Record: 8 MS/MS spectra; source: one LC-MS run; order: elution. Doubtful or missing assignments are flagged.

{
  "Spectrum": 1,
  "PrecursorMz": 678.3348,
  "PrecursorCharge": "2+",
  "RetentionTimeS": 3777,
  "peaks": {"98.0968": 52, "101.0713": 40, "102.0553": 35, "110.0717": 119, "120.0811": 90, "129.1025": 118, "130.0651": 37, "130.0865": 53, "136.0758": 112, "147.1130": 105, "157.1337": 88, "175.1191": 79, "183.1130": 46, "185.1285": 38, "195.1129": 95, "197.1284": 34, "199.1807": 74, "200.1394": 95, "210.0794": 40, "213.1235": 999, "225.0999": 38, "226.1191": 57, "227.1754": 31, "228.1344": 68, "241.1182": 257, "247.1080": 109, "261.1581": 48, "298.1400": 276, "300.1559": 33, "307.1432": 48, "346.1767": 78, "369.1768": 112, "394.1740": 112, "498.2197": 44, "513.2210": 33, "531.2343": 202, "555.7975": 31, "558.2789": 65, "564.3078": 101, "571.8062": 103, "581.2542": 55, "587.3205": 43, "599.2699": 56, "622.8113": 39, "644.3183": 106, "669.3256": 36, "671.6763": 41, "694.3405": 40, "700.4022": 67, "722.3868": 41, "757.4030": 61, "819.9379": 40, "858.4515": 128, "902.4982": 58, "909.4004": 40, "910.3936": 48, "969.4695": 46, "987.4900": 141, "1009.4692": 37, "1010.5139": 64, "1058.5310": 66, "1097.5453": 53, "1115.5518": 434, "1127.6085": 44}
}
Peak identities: 147.1130 y1, 307.1432 y2, 394.1740 y3, 531.2343 y4, 644.3183 y5, 757.4030 y6, 858.4515 y7, 987.4900 y8, 1058.5310 y9, 1115.5518 y10, 558.2789 y10^2, 241.1182 b2, 298.1400 b3, 369.1768 b4, 498.2197 b5, 599.2699 b6, 129.1025 y1-H2O, 130.0865 y1-NH3, 513.2210 y4-H2O, 1097.5453 y10-H2O, 581.2542 b6-H2O, 694.3405 b7-H2O, 213.1235 a2, 669.3256 prec-H2O^2, 199.1807 int LL-CO, 225.0999 int HS, 227.1754 int LL, 228.1344 int VGA, 102.0553 imm(E), 110.0717 imm(H)
Likeliest peptide: [+26.0157]-DVGAETLLHSC[+57.0215]K, good

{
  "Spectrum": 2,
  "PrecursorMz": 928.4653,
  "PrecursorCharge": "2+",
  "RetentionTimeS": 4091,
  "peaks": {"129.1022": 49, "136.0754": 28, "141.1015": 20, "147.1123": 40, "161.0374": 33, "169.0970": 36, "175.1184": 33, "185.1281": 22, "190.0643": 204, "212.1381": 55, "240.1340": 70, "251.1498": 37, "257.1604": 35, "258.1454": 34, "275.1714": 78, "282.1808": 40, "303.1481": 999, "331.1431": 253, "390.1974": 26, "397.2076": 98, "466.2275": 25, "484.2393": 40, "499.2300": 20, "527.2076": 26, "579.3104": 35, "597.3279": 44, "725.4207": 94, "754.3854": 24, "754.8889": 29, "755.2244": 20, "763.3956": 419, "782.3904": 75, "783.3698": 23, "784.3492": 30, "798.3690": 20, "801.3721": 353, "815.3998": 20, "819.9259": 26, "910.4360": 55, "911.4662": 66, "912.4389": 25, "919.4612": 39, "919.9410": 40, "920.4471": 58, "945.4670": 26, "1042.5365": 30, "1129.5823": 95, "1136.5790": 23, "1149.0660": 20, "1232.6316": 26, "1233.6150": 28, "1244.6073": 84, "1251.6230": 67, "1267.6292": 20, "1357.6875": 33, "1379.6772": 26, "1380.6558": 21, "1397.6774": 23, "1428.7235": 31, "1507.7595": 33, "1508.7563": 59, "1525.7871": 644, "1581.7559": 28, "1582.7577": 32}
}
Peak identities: 147.1123 y1, 275.1714 y2, 390.1974 y3, 801.3721 y7, 1129.5823 y10, 1244.6073 y11, 1357.6875 y12, 1428.7235 y13, 1525.7871 y14, 763.3956 y14^2, 331.1431 b2, 499.2300 b4, 1581.7559 b14, 129.1022 y1-H2O, 257.1604 y2-H2O, 258.1454 y2-NH3, 784.3492 y7-NH3, 912.4389 y8-NH3, 1507.7595 y14-H2O, 1508.7563 y14-NH3, 754.3854 y14-H2O^2, 754.8889 y14-NH3^2, 190.0643 a1, 303.1481 a2, 919.4612 prec-H2O^2, 919.9410 prec-NH3^2, 141.1015 int PA-CO, 169.0970 int PA, 185.1281 int AL, 282.1808 int IPA, 397.2076 int PALD, 484.2393 int PALDS, 527.2076 int PANED, 920.4471 prec-NH3^2+i, 1582.7577 b14+i
Likeliest peptide: [+57.0215]-C[+57.0215]IPALDSLKPANEDQK, fair

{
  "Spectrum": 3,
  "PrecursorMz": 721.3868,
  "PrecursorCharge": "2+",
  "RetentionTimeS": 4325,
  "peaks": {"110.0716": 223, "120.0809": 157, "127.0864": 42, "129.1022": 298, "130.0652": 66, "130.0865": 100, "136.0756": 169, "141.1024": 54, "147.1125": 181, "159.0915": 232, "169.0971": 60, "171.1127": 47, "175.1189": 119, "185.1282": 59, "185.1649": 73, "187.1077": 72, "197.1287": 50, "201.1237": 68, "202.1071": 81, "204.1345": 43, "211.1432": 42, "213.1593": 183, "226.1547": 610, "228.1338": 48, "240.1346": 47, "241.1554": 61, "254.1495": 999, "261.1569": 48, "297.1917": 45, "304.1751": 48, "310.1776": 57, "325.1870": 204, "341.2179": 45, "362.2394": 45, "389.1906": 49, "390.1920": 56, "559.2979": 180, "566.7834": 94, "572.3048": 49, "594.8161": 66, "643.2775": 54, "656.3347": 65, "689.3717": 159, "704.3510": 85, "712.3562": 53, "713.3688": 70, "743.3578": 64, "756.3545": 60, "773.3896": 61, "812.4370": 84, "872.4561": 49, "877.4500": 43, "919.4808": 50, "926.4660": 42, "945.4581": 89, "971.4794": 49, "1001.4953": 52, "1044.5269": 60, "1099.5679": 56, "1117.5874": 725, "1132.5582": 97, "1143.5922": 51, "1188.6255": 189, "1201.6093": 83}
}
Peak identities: 147.1125 y1, 362.2394 y3, 919.4808 y7, 1117.5874 y9, 559.2979 y9^2, 1188.6255 y10, 594.8161 y10^2, 254.1495 b2, 325.1870 b3, 129.1022 y1-H2O, 130.0865 y1-NH3, 1099.5679 y9-H2O, 226.1547 a2, 297.1917 a3, 141.1024 int AP-CO, 169.0971 int AP, 185.1282 int LA, 201.1237 int LS, 756.3545 int PTWEEL, 159.0915 imm(W)
Likeliest peptide: [+26.0157]-NLAPTWEELSKK, speculative

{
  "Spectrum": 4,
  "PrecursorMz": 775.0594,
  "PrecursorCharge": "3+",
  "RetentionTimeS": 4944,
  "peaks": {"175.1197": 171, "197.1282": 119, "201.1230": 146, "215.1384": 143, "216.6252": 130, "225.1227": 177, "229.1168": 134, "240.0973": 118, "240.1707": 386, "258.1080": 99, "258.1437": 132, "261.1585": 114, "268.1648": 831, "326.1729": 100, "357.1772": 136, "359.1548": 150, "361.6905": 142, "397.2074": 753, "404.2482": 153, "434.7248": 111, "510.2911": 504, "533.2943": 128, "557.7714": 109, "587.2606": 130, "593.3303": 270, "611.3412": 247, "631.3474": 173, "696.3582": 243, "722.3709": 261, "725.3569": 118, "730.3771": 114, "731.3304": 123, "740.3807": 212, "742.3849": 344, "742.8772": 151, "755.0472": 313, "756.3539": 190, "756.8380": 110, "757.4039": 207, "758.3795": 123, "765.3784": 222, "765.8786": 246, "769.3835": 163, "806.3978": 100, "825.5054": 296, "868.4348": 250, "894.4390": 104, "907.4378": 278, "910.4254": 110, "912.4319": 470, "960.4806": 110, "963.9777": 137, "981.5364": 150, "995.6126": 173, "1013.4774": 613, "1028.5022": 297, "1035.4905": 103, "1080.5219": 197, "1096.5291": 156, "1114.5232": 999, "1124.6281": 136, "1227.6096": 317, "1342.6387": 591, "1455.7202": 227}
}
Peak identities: 404.2482 y3, 533.2943 y4, 696.3582 y5, 912.4319 y7, 1013.4774 y8, 1114.5232 y9, 557.7714 y9^2, 1227.6096 y10, 1342.6387 y11, 1455.7202 y12, 907.4378 y15^2, 963.9777 y16^2, 1028.5022 y17^2, 268.1648 b2, 397.2074 b3, 510.2911 b4, 611.3412 b5, 740.3807 b6, 868.4348 b7, 981.5364 b8, 258.1437 y2-H2O, 1096.5291 y9-H2O, 593.3303 b5-H2O, 722.3709 b6-H2O, 1080.5219 b18-NH3^2, 240.1707 a2, 769.3835 prec-NH3^3, 197.1282 int IT-H2O, 201.1230 int LD-CO, 215.1384 int IT, 229.1168 int LD, 240.0973 int QE-H2O, 258.1080 int QE, 357.1772 int QLD, 359.1548 int TEQ
Likeliest peptide: [+26.0157]-IQEITEQLDITTSEYEKEK, good

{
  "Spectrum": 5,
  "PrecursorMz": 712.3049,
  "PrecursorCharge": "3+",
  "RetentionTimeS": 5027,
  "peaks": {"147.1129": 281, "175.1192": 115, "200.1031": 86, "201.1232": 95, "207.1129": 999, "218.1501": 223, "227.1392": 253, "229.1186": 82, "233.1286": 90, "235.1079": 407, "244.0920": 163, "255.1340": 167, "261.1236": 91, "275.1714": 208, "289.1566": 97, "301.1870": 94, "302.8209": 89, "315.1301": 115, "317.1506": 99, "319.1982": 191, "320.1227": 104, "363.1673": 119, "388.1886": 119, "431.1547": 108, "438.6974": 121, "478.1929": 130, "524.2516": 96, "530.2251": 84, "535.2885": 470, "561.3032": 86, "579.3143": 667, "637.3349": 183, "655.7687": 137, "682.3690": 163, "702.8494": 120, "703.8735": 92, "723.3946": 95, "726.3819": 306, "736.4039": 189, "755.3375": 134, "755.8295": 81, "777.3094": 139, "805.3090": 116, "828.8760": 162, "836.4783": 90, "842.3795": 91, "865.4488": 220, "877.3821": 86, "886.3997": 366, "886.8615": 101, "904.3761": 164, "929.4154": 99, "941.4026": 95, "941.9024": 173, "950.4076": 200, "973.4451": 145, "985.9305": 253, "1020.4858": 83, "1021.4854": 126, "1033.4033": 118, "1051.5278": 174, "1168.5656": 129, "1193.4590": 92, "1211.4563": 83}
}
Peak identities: no ion series assigned
Likeliest peptide: not identified

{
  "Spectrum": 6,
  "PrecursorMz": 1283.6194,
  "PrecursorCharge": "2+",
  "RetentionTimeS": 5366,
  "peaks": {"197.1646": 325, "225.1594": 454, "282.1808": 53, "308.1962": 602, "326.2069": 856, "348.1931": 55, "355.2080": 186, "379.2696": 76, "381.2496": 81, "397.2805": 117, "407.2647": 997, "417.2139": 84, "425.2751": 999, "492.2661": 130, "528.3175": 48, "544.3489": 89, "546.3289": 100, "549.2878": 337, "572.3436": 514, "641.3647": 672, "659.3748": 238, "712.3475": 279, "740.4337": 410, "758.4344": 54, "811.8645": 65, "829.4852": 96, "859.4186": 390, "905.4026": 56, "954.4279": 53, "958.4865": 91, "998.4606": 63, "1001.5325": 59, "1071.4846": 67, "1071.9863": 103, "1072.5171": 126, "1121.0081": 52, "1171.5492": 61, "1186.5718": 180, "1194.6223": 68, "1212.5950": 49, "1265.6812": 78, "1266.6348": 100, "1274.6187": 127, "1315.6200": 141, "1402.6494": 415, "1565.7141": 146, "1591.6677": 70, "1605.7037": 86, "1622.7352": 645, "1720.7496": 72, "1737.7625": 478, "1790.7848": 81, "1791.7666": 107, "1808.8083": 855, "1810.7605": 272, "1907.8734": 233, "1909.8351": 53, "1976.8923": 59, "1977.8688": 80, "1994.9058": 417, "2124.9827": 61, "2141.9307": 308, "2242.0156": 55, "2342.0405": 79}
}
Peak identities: 355.2080 y3, 492.2661 y4, 549.2878 y5, 712.3475 y6, 859.4186 y7, 958.4865 y8, 1072.5171 y9, 1186.5718 y10, 1315.6200 y11, 1402.6494 y12, 1565.7141 y13, 1622.7352 y14, 811.8645 y14^2, 1737.7625 y15, 1808.8083 y16, 1907.8734 y17, 954.4279 y17^2, 1994.9058 y18, 2141.9307 y19, 1071.4846 y19^2, 1121.0081 y20^2, 2342.0405 y21, 1171.5492 y21^2, 225.1594 b2, 326.2069 b3, 425.2751 b4, 572.3436 b5, 659.3748 b6, 758.4344 b7, 829.4852 b8, 1001.5325 b10, 1605.7037 y14-NH3, 1720.7496 y15-NH3, 1790.7848 y16-H2O, 1791.7666 y16-NH3, 1976.8923 y18-H2O, 1977.8688 y18-NH3, 308.1962 b3-H2O, 407.2647 b4-H2O, 641.3647 b6-H2O, 740.4337 b7-H2O, 197.1646 a2, 397.2805 a4, 544.3489 a5, 1274.6187 prec-H2O^2, 348.1931 int TVF, 1071.9863 y19^2+i
Likeliest peptide: [+26.0157]-VVTVFSVADGYSENNVFYGHHAK, good

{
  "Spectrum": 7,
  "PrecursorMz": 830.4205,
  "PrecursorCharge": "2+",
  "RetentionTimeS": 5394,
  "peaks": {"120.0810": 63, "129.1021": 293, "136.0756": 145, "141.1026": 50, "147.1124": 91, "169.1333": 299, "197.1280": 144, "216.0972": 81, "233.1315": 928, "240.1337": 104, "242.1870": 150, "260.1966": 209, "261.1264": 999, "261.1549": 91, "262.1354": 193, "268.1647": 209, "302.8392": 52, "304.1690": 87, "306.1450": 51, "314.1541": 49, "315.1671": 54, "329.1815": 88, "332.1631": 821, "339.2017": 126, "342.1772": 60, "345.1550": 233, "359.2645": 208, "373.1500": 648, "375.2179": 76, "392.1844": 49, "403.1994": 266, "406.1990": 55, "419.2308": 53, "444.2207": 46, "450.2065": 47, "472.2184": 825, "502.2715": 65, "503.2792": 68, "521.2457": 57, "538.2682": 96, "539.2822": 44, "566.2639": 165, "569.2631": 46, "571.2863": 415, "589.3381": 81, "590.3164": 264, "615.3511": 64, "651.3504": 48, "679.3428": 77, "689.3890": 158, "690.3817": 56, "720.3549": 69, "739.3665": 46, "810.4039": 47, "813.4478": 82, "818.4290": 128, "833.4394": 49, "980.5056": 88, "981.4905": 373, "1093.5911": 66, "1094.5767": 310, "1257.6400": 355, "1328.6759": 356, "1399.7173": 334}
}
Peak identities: 262.1354 y2, 375.2179 y3, 503.2792 y4, 590.3164 y5, 689.3890 y6, 818.4290 y7, 981.4905 y8, 1094.5767 y9, 1257.6400 y10, 1328.6759 y11, 1399.7173 y12, 261.1264 b2, 332.1631 b3, 403.1994 b4, 566.2639 b5, 679.3428 b6, 539.2822 y9-NH3^2, 197.1280 b2-CH4SO, 268.1647 b3-CH4SO, 314.1541 b3-H2O, 339.2017 b4-CH4SO, 615.3511 b6-CH4SO, 233.1315 a2, 304.1690 a3, 538.2682 a5, 651.3504 a6, 216.0972 int SQ, 242.1870 int LK, 306.1450 int AAY, 315.1671 int VSQ, 329.1815 int SQL, 392.1844 int YEV, 406.1990 int LYE, 419.2308 int LAAY, 569.2631 int YLYE, 136.0756 imm(Y)
Likeliest peptide: M[+15.9949]LAAYLYEVSQLKN[+0.9840], firm

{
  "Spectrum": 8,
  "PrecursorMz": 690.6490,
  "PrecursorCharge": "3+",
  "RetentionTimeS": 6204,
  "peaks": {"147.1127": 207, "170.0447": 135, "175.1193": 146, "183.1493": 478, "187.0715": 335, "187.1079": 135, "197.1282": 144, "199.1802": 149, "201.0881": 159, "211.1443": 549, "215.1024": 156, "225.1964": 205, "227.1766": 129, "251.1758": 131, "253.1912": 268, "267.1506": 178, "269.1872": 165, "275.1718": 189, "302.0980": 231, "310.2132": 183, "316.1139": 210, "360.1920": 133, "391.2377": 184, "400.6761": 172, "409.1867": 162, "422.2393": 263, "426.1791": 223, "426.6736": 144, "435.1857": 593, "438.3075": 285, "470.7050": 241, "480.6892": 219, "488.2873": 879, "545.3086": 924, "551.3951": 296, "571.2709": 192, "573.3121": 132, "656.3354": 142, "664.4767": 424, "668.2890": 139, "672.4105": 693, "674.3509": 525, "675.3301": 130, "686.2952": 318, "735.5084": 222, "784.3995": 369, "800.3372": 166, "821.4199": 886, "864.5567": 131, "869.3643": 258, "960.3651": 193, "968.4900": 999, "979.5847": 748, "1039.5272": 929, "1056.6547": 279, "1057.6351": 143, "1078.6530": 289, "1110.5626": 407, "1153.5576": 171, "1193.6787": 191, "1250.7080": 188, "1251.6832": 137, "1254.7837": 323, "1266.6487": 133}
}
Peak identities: 147.1127 y1, 391.2377 y3, 488.2873 y4, 545.3086 y5, 674.3509 y6, 821.4199 y7, 968.4900 y8, 1039.5272 y9, 1110.5626 y10, 211.1443 b2, 571.2709 b6, 686.2952 b7, 800.3372 b8, 960.3651 b9, 656.3354 y6-H2O, 668.2890 b7-H2O, 183.1493 a2, 187.0715 int EG
Likeliest peptide: [+26.0157]-LATGSDDNC[+57.0215]AAFFEGPPFK, fair

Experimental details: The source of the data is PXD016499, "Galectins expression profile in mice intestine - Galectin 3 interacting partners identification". This one is from Mus musculus. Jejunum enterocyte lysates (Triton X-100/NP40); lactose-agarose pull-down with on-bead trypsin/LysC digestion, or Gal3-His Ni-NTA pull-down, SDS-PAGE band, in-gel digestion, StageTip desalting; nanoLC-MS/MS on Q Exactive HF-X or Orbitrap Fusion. Experimental condition: strain: C57BL/6; material: jejunum enterocytes. The digesting enzyme was trypsin. MS2 fragmentation method: HCD.